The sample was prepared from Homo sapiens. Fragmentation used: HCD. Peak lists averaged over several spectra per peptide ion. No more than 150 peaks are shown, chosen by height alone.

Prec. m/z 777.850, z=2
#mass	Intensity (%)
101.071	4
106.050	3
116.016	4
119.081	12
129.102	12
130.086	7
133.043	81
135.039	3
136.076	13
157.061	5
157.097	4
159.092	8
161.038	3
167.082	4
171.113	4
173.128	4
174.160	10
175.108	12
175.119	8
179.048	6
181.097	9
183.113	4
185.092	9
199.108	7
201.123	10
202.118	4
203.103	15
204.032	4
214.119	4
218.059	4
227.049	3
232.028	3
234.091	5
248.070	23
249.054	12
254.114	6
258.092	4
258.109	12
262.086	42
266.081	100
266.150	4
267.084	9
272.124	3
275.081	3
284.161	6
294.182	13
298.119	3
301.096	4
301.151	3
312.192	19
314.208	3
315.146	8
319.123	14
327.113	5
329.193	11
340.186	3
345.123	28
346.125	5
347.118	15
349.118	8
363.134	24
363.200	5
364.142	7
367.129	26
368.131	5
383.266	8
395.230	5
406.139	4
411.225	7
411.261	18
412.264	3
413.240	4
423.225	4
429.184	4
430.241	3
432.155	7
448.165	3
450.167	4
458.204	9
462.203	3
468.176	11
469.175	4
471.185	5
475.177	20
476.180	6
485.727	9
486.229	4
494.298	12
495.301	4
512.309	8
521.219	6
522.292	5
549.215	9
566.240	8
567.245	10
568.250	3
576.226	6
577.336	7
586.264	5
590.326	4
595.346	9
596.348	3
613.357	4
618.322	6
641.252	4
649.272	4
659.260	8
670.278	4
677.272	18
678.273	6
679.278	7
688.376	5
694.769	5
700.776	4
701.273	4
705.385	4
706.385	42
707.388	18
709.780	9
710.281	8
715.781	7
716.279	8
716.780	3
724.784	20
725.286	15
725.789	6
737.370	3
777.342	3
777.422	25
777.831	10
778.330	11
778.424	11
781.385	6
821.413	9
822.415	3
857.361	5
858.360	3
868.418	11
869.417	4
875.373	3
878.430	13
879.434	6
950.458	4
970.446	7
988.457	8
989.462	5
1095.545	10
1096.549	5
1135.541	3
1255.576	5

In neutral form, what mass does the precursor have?
Using (m/z − 1.00728) × 2, the mass is 1553.685 Da.

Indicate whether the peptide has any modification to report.
The answer is yes: carbamidomethylation on C3 and carbamidomethylation on C12.

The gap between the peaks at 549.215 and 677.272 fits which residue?
The two peaks differ by 128.057; this matches glutamine (Q), residue mass 128.059.

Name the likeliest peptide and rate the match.
#1 TTC(cam)WQPTIVTTC(cam)S (prob. 99%)

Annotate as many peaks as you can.
106.05 is y(1), 266.08 is y(2), 367.13 is y(3), 468.18 is y(4), 567.25 is y(5), 781.39 is y(7), 878.43 is y(8), 203.10 is b(2), 363.13 is b(3), 549.22 is b(4), 677.27 is b(5), 875.37 is b(7), 988.46 is b(8), 248.07 is y(2)-18, 349.12 is y(3)-18, 450.17 is y(4)-18, 185.09 is b(2)-18, 345.12 is b(3)-18, 659.26 is b(5)-18, 857.36 is b(7)-18, 970.45 is b(8)-18, 175.11 is a(2), 521.22 is a(4), 649.27 is a(5), 294.18 is int. PTI-18, 312.19 is int. PTI, 314.21 is int. TIV, 411.26 is int. PTIV, 448.17 is int. TC(cam)W, 462.20 is int. VTTC(cam), 475.18 is int. C(cam)WQ, 512.31 is int. PTIVT, 576.23 is int. TC(cam)WQ, 613.36 is int. PTIVTT, 101.07 is imm. Q, 133.04 is imm. C(cam), 159.09 is imm. W, 267.08 is y(2) isotope, 346.13 is b(3)-18 isotope, 364.14 is b(3) isotope, 368.13 is y(3) isotope, 412.26 is int. PTIV isotope, 469.18 is y(4) isotope, 476.18 is int. C(cam)WQ isotope, 568.25 is y(5) isotope, 678.27 is b(5) isotope, 858.36 is b(7)-18 isotope, 879.43 is y(8) isotope, 989.46 is b(8) isotope